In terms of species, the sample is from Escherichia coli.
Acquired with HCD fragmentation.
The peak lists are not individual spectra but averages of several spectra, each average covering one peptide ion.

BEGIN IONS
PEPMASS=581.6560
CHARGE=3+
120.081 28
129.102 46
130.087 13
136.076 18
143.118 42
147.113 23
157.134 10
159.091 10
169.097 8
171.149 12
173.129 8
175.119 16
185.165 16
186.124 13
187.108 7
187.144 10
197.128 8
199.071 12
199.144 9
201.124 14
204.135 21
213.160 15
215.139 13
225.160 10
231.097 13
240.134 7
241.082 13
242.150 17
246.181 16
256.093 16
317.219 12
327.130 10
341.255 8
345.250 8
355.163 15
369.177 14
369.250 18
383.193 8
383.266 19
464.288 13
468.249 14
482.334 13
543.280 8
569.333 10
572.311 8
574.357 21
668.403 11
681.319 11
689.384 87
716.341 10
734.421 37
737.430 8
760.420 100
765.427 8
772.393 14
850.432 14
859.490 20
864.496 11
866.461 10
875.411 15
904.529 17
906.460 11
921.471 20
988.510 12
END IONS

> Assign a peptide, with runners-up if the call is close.
VAVVLGESEVAN[+0.9840]GTAVVK, probability 99%

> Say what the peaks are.
129.10 y1-H2O
130.09 y1-NH3
143.12 a2
147.11 y1
173.13 y3++
246.18 y2
341.26 a4
345.25 y3
369.25 b4
383.27 internal AVVL
482.33 b5
574.36 y6
668.40 b7
689.38 y7
760.42 y8
859.49 y9
866.46 b9-H2O

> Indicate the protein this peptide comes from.
Histidine--tRNA ligase (hisS, P60906), residues 383 to 400.

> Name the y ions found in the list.
y1, y2, y3, y6, y7, y8 and y9.